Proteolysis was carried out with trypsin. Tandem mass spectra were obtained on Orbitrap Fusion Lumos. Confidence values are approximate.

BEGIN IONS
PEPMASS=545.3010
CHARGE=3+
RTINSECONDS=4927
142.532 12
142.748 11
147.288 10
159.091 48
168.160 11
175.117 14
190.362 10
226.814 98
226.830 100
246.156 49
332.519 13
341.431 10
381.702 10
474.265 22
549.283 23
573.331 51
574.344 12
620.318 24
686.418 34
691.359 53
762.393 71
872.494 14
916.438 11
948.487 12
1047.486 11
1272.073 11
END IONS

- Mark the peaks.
  159.091 [immonium W], 175.117 [y1], 246.156 [y2], 474.265 [y4], 549.283 [b2], 573.331 [y5], 620.318 [b3], 686.418 [y6], 691.359 [b4], 762.393 [b5], 872.494 [y7], 948.487 [b6]

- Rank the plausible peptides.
  [+304.2071]-EDAAAWIVLDAR [firm]

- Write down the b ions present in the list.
  b2, b3, b4, b5 and b6.

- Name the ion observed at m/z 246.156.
  m/z 246.156 is identified as y2, representing the last 2 residues (AR), charge 1+.

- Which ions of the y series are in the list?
  y1, y2, y4, y5, y6 and y7.